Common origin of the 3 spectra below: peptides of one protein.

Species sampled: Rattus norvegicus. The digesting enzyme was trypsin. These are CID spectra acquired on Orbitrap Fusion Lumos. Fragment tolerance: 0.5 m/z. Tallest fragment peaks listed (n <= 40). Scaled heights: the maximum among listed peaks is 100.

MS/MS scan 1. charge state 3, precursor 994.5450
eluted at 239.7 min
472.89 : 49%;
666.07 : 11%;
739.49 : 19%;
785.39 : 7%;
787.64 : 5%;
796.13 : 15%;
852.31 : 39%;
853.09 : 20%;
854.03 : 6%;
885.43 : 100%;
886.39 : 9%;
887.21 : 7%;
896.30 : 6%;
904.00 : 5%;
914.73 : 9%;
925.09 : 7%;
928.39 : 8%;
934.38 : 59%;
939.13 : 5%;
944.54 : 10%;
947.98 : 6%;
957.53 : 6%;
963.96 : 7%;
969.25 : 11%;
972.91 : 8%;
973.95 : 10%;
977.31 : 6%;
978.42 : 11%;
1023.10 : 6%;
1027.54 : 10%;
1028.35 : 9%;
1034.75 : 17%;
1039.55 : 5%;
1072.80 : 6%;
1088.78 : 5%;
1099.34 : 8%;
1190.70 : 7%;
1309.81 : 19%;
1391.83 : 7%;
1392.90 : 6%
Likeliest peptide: (tmt)-EK(tmt)LDPTGMFLNSYLEK(tmt)VFY, 99%
Marked peaks: 785.39 is y4; 914.73 is y5; 1027.54 is y6; 1190.70 is y7; 1391.83 is y9; 944.54 is b4; 472.89 is b4^2; 666.07 is b8^2; 739.49 is b9^2; 796.13 is b10^2; 978.42 is b13^2; 1034.75 is b14^2; 1099.34 is b15^2; 852.31 is b16^3; 885.43 is b17^3; 934.38 is b18^3; 969.25 is b13-18^2; 1392.90 is y9 iso1

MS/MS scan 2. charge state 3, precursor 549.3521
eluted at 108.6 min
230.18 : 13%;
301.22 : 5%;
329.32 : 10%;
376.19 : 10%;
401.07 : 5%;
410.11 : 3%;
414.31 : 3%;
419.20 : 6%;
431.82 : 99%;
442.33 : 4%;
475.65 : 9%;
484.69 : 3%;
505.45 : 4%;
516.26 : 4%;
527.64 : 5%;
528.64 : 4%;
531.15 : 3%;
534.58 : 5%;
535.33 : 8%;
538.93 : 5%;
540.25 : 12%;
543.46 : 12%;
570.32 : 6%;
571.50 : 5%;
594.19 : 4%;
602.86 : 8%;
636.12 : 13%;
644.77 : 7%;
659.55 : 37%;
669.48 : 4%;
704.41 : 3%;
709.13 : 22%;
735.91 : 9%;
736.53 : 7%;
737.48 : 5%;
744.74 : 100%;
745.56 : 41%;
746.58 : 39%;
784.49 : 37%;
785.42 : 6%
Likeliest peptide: (tmt)-VLQVDK(tmt)EK(tmt), 99%
Marked peaks: 376.19 is y1; 505.45 is y2; 431.82 is y3^2; 538.93 is y5^2; 602.86 is y6^2; 659.55 is y7^2; 329.32 is b1; 442.33 is b2; 570.32 is b3; 669.48 is b4; 784.49 is b5; 636.12 is b7^2; 301.22 is a1; 414.31 is a2; 543.46 is p-18^3; 785.42 is b5 iso1

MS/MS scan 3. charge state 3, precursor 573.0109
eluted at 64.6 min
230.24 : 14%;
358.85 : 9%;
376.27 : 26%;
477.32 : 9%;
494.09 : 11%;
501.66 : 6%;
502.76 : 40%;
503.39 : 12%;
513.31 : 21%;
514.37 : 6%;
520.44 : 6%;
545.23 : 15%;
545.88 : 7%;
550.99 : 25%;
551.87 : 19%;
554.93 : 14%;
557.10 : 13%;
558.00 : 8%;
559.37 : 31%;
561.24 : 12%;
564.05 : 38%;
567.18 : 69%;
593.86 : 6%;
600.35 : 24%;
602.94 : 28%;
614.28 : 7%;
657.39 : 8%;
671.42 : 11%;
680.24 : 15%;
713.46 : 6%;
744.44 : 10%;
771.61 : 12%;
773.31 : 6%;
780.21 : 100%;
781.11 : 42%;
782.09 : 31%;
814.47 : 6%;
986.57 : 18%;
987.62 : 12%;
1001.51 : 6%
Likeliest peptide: (tmt)-K(tmt)ESSNLSHK(tmt), 99%
Marked peaks: 376.27 is y1; 513.31 is y2; 600.35 is y3; 713.46 is y4; 1001.51 is y7; 501.66 is y7^2; 358.85 is b2^2; 502.76 is b5^2; 602.94 is b7^2; 671.42 is b8^2; 986.57 is b5-18; 593.86 is b7-18^2; 559.37 is b6^2 or a1; 567.18 is p-18^3; 514.37 is y2 iso1; 987.62 is b5-18 iso1

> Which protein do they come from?
L-gulonolactone oxidase (Gulo, P10867).

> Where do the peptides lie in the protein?
VLQVDKEK (75-82), KESSNLSHK (286-294), EKLDPTGMFLNSYLEKVFY (422-440).

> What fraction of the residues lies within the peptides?
The peptides include 36 of the 440 residues of the protein (8%).